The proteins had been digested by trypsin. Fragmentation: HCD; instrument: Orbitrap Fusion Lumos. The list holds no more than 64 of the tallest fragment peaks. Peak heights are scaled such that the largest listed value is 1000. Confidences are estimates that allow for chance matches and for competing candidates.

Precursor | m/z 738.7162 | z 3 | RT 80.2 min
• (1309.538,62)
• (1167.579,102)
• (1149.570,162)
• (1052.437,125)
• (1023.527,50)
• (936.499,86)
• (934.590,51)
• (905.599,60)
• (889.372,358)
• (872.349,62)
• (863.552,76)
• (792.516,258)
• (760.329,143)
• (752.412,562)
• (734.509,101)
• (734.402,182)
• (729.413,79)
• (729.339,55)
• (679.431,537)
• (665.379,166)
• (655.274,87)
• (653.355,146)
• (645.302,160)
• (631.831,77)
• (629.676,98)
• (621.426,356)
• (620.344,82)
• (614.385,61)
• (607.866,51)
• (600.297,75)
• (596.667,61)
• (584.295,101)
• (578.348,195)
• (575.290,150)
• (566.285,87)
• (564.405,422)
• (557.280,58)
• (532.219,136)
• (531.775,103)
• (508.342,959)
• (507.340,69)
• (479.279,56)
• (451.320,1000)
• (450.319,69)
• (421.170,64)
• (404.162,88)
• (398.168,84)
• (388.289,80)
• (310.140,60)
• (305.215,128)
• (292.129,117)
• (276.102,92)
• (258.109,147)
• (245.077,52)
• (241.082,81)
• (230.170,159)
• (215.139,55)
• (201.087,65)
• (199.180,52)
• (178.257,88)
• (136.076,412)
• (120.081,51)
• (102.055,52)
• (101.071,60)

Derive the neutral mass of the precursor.
Multiplying (m/z − 1.00728) by 3 gives a neutral mass of 2213.127 Da.

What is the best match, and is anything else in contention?
M(+15.99)QQQLDEYQELLDIK(+304.21)
Confidence: very high

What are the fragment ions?
101.071 Q immonium; 102.055 E immonium; 136.076 Y immonium; 276.102 b_2; 305.215 intact tag; 404.162 b_3; 421.170 internal EYQ; 451.320 y_1; 532.219 b_4; 564.405 y_2; 645.302 b_5; 679.431 y_3; 760.329 b_6; 792.516 y_4; 872.349 b_7-NH3; 889.372 b_7; 905.599 y_5; 1052.437 b_8; 1309.538 b_10

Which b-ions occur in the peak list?
b2, b3, b4, b5, b6, b7, b8 and b10.

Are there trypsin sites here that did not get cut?
It has none.